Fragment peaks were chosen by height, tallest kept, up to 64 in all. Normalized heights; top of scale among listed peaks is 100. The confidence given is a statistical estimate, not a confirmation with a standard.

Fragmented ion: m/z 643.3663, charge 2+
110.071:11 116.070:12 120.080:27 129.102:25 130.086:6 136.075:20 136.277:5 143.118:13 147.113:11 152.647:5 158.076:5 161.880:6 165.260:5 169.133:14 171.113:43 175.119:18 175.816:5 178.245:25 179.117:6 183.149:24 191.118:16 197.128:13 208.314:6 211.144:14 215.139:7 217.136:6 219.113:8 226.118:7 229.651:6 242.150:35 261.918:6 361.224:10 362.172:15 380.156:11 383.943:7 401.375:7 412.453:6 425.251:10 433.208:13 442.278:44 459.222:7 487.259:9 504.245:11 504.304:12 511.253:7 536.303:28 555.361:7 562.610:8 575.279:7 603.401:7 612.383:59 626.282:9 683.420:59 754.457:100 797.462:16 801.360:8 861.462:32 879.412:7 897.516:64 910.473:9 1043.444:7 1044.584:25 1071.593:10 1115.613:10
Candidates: {"VAAFE[+14.0157]AAGIPVAR": "90%"}
Mods: methylation on E5 | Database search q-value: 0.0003 | Protein match: Succinate--CoA ligase [ADP-forming] subunit alpha (sucD, A0A0H5B3L8) | Location: 263-275 | Measured neutral mass: 1284.718 Da | Order not fixed by the main ion series: V1-A2, P10-A12
Assignments:
y8 754.457
y9 897.516
y6 612.383
y7 683.420
y4 442.278
b2 171.113
b3 242.150
F immonium 120.080
y10 1044.584
IP-CO internal 183.149
y1 175.119
AF-CO internal 191.118
AFE[+14.0157] internal 362.172
IP internal 211.144
PV-CO internal 169.133
AAFE[+14.0157] internal 433.208
PV internal 197.128
a2 143.118
y4-NH3 425.251
y11 1115.613
AF internal 219.113
y5 555.361

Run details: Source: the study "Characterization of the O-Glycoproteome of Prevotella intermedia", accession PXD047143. The sample was taken from Prevotella intermedia ATCC 25611 = DSM 20706. Sample details: strain: ATCC 25611. Enzymatic digestion was performed using trypsin. Acquired on Orbitrap Fusion Lumos.